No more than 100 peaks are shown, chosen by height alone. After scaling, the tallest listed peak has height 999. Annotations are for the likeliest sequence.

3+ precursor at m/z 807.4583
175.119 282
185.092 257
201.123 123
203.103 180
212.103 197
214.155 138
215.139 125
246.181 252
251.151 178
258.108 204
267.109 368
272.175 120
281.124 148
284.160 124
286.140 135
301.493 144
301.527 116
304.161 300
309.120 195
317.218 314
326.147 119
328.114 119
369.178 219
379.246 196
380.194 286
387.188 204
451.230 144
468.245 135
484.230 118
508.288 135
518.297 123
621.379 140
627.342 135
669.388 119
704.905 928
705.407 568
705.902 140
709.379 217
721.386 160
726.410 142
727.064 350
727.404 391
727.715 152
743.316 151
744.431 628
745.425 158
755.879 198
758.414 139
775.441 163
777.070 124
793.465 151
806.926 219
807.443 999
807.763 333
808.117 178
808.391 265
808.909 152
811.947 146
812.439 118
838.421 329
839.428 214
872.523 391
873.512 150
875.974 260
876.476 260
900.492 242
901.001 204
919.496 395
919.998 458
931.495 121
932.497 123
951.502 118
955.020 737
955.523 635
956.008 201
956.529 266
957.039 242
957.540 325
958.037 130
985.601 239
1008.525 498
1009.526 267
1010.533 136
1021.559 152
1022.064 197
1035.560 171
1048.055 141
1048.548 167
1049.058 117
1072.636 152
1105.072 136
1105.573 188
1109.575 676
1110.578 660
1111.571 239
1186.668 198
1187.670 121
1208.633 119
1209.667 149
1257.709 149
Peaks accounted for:
m/z 246.181: y2
m/z 317.218: y3
m/z 744.431: y7
m/z 872.523: y8
m/z 985.601: y9
m/z 1072.636: y10
m/z 1186.668: y11
m/z 1257.709: y12
m/z 900.492: y17(2+)
m/z 1021.559: y19(2+)
m/z 727.064: y20(3+)
m/z 379.246: b3
m/z 508.288: b4
m/z 621.379: b5
m/z 793.465: b7
m/z 518.297: b9(2+)
m/z 931.495: b17(2+)
m/z 669.388: y6-H2O
m/z 726.410: y7-H2O
m/z 775.441: b7-H2O
m/z 709.379: b13-H2O(2+)
m/z 380.194: int IHE
m/z 451.230: int HEIA
m/z 727.404: y20(3+) iso1
m/z 901.001: y17(2+) iso1
m/z 1022.064: y19(2+) iso1
m/z 1187.670: y11 iso1
ID: KIHEIATIEQANSIKGQLEAVK
Probability correct: 99%
Competing matches: none
Modifications: none
Elemental formula: C106H182N30O34
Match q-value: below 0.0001
Organism: Streptomyces peucetius
Order not shown by the fragments: K1-I2, A6-T7, I8-E9, G16-Q17, L18-E19, V21-K22

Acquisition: The sample is from Streptomyces peucetius subsp. caesius. Proteins were cut into peptides with trypsin. The measurements used Q Exactive HF as the mass spectrometer and HCD for fragmentation.